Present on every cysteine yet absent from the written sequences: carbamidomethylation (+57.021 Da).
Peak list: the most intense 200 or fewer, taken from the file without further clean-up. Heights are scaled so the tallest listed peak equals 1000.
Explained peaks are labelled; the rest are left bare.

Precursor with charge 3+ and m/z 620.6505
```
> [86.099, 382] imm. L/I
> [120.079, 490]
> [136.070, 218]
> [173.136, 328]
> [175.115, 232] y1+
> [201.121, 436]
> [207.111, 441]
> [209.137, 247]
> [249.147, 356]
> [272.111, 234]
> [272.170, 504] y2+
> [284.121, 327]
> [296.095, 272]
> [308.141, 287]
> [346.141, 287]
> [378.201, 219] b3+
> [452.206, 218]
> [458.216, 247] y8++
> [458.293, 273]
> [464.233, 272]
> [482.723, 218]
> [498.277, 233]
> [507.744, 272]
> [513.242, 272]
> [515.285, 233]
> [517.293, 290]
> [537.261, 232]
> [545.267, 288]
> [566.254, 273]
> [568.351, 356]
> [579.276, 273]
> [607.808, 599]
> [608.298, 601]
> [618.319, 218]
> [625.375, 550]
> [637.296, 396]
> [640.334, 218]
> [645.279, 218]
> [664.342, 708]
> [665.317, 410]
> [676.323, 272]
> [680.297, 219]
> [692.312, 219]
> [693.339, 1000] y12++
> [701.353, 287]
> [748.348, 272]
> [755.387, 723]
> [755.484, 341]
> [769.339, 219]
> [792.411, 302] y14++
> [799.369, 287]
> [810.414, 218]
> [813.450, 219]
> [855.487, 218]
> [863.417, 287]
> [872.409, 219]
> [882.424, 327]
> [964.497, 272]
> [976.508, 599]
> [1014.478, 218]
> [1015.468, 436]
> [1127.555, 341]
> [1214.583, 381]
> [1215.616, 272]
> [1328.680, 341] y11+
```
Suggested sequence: IYTPGRKEQGEPMTPR, 0.90
Chemical formula: C80H130N24O25S
Precursor mass error: -3.4 ppm
Intensity explained: 15%
Bonds covered: 7 of 15
Order not fixed by the main ion series: I1-Y2, R6-E8, Q9-T14

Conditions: Organism: Homo sapiens. Sample conditions: strain: induced pluripotent stem cell line 606A1, passage 46; material: cell lysate. The protease here was trypsin. Analysis was carried out on TripleTOF 5600.